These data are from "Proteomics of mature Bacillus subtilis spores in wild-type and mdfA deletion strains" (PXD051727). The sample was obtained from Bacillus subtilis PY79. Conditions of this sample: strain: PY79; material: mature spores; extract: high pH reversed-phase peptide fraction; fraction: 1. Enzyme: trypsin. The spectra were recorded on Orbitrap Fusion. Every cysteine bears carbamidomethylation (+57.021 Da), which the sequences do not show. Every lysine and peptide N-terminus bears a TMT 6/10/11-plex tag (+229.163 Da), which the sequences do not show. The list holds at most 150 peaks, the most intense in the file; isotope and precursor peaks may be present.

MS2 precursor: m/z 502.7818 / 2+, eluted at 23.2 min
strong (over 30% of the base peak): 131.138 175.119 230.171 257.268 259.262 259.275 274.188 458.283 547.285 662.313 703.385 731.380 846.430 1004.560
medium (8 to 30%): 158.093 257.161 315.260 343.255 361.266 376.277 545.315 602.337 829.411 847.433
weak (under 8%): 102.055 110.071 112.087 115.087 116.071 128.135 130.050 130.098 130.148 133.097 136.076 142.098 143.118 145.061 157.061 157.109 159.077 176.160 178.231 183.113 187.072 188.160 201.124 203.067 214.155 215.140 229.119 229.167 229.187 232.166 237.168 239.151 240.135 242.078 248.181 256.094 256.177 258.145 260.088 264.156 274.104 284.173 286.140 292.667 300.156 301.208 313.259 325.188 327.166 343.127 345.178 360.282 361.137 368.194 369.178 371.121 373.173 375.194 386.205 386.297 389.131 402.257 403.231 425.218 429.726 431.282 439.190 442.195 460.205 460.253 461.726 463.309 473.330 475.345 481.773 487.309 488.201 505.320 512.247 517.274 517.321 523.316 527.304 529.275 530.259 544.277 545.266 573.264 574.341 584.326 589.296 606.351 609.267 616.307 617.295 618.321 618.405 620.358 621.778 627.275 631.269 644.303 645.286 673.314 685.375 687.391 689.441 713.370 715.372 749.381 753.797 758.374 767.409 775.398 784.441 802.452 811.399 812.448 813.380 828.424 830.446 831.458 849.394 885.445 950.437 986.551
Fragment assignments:
* 175.119 = y1
* 274.188 = y2
* 403.231 = y3
* 460.253 = y4
* 547.285 = y5
* 662.313 = y6
* 343.255 = b1
* 458.283 = b2
* 545.315 = b3
* 602.337 = b4
* 731.380 = b5
* 830.446 = b6
* 157.109 = y1-18
* 158.093 = y1-17
* 256.177 = y2-18
* 257.161 = y2-17
* 386.205 = y3-17
* 529.275 = y5-18
* 530.259 = y5-17
* 644.303 = y6-18
* 645.286 = y6-17
* 527.304 = b3-18
* 584.326 = b4-18
* 713.370 = b5-18
* 315.260 = a1
* 517.321 = a3
* 574.341 = a4
* 703.385 = a5
* 802.452 = a6
* 1004.560 = precursor
* 145.061 = int(SG)
* 159.077 = int(GE-28)
* 187.072 = int(GE)
* 201.124 = int(EV-28)
* 203.067 = int(N[Deamidated]S)
* 229.119 = int(EV)
* 242.078 = int(N[Deamidated]SG-18)
* 256.094 = int(SGE-18)
* 260.088 = int(N[Deamidated]SG)
* 274.104 = int(SGE)
* 286.140 = int(GEV)
* 373.173 = int(SGEV)
* 389.131 = int(N[Deamidated]SGE)
* 102.055 = immonium E
* 112.087 = immonium R-17
* 230.171 = whole tag
* 128.135 = reporter ion
* 130.148 = reporter ion
* 131.138 = reporter ion
Suggested sequence: LN[Deamidated]SGEVR (prob. 0.99)
PTMs: deamidation on N2 | Chemical formula: C39[13C]4H74N11[15N]O15 | Error: -1.1 ppm | Bond coverage: 6 of 6 | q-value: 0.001 | From protein: Large ribosomal subunit protein uL2 (rplB, P42919) | Position in protein: 176-182 | Neutral mass: 1003.549 Da | Stretches of unproven order: none